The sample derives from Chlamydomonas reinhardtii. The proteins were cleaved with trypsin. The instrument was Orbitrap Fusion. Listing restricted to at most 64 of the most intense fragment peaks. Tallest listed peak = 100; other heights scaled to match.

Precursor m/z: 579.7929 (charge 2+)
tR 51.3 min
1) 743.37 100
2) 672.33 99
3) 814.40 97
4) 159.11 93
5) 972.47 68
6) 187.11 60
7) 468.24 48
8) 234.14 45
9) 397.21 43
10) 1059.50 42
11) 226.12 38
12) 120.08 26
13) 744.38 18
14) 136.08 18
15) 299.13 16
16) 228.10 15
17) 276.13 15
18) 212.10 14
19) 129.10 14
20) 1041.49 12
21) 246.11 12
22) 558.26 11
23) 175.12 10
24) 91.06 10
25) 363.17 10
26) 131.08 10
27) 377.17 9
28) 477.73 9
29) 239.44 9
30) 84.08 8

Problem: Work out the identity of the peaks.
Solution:
234.14 → y2 +SK
397.21 → y3 +Y
468.24 → y4 +A
672.33 → y6 +GF
743.37 → y7 +A
814.40 → y8 +A
972.47 → y10 +GT
1059.50 → y11 +S
187.11 → b2 +VS
129.10 → y1-H2O
477.73 → y10-H2O²⁺
1041.49 → y11-H2O
226.12 → b3-H2O
159.11 → a2
228.10 → internal SGT-H2O
246.11 → internal SGT
276.13 → internal AGF
84.08 → immonium K-NH3
120.08 → immonium F
136.08 → immonium Y

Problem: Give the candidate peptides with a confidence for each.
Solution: VSGTAAGFAYSK
Conf.: 99%

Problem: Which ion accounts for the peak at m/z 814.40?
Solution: Peak m/z 814.40 -> y8: the last 8 residues (AAGFAYSK), charge 1+.